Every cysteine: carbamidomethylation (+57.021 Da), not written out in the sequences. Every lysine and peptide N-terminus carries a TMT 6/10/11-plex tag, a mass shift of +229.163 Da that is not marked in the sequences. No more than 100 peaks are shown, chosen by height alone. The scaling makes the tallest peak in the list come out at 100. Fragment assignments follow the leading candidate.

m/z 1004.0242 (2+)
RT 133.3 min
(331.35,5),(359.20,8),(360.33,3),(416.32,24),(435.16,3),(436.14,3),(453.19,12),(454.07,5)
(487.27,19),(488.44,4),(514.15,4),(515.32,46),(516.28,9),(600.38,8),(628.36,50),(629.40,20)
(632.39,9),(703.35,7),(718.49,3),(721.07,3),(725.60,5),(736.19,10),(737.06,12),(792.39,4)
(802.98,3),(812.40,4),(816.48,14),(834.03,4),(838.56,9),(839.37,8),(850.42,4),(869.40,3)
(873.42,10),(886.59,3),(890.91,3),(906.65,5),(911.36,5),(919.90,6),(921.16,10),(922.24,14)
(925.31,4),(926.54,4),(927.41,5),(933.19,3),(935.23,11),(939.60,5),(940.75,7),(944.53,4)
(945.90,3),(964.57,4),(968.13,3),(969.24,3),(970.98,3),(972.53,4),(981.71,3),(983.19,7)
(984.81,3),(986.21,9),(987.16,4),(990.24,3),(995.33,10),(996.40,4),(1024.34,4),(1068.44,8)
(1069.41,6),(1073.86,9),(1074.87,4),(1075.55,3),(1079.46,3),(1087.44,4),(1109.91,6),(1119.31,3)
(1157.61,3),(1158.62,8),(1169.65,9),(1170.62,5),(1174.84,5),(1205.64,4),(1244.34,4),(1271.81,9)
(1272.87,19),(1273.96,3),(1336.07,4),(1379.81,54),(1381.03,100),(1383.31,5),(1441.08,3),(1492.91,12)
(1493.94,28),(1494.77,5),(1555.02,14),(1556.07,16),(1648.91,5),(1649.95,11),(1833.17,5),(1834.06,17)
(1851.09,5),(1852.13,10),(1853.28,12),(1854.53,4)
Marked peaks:
ion	m/z
y3	453.19
y6	736.19
y7	850.42
y9	1068.44
y10	1169.65
y12	1379.81
y13	1492.91
y15	1648.91
b1	359.20
b2	416.32
b3	515.32
b4	628.36
b5	725.60
b6	838.56
b7	939.60
b9	1157.61
b10	1271.81
b13	1555.02
y3-H2O	435.16
y3-NH3	436.14
a1	331.35
a3	487.27
a4	600.38
prec-H2O^2	995.33
b1 iso1	360.33
b3 iso1	516.28
b4 iso1	629.40
y9 iso1	1069.41
y10 iso1	1170.62
b13 iso1	1556.07
Putative peptide: Q(+0.98)GVLPLTFANPADYDR (confidence 98%)
Modifications: deamidation on Q1 | Molecular formula: C88[13C]4H140N21[15N]O28 | Calculated mass: 2006.0312 Da | Precursor mass error: +1.3 ppm | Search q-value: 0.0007 | Precursor neutral mass: 2006.034 Da

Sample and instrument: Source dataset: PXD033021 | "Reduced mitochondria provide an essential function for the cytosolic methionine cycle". The sample was prepared from Paratrimastix pyriformis. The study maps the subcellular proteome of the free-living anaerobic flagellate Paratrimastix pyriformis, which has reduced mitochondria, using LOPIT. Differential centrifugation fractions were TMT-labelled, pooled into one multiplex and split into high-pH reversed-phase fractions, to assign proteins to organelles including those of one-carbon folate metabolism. Proteins were digested with trypsin. Data were collected with CID fragmentation on Orbitrap Fusion. Fragment tolerance: 0.5 m/z.